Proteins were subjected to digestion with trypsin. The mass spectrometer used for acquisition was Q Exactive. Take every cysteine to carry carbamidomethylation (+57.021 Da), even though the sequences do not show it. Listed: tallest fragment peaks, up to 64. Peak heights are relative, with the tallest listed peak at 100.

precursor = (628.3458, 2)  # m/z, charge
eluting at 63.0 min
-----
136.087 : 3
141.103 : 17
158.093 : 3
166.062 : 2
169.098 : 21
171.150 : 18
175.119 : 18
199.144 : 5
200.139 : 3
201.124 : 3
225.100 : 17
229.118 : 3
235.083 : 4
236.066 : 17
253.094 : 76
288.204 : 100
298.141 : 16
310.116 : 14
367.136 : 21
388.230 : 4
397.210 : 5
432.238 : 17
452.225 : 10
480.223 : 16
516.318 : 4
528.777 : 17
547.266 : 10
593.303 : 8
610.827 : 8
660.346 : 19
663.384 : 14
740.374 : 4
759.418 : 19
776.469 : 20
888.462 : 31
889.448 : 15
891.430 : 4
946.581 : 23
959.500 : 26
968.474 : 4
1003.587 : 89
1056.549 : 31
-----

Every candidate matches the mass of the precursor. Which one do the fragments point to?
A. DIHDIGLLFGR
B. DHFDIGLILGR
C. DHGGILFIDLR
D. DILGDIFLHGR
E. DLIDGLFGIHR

The answer is C.

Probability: 99%
Assigned peaks:
ion	m/z
y(2)+	288.204
y(9)+	1003.587
b(2)+	253.094
y(8)+	946.581
b(4)+	367.136
y(6)+	776.469
y(1)+	175.119
a(2)+	225.100
b(5)+	480.223
y(5)+	663.384
b(3)+	310.116
a(5)+	452.225
b(6)+	593.303
b(7)+	740.374
y(4)+	516.318
b(2)-H2O+	235.083
y(1)-NH3+	158.093
int. ID-CO	201.124
int. ID	229.118